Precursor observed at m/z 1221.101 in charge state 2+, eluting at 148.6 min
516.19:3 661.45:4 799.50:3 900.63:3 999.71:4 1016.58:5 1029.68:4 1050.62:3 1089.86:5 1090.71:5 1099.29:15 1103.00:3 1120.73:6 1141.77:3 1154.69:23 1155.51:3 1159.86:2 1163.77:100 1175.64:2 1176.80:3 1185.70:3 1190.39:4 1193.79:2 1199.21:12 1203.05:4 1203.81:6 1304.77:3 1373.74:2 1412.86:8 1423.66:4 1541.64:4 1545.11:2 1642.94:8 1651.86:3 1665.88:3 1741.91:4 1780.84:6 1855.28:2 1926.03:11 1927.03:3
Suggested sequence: DERDALVTEFQSFLENTATVR (very strong, 99%)
Formula: C105H165N29O38
Share of listed intensity explained: 73%
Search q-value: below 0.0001
Precursor neutral mass: 2440.187 Da
Fragment annotation: 661.45 y6, 1050.62 y9, 1412.86 y12, 1642.94 y14, 1741.91 y15, 1926.03 y17, 1099.29 y19(2+), 1163.77 y20(2+), 516.19 b4, 799.50 b7, 900.63 b8, 1029.68 b9, 1176.80 b10, 1304.77 b11, 1651.86 b14, 1780.84 b15, 1120.73 y10-NH3, 1154.69 y20-H2O(2+), 1373.74 b12-H2O, 1927.03 y17 isotope

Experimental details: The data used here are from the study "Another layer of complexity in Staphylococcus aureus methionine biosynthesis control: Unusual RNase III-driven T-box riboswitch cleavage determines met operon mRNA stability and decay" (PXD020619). The sample comes from Staphylococcus aureus subsp. aureus str. Newman. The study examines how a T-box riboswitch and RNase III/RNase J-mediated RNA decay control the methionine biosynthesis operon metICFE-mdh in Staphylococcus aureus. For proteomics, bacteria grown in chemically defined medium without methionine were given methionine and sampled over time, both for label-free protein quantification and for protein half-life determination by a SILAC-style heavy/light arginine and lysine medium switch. Sample conditions: strain: Newman; material: cells; medium: chemically defined medium without methionine; treatment: methionine addition after methionine deprivation; dose: 10 mM methionine; time: 240 min after methionine addition; method: Orbitrap Elite, label-free. The proteins underwent trypsin digestion. Fragment ions were generated by CID. Fragment masses are of low resolution, good to about 0.5 m/z.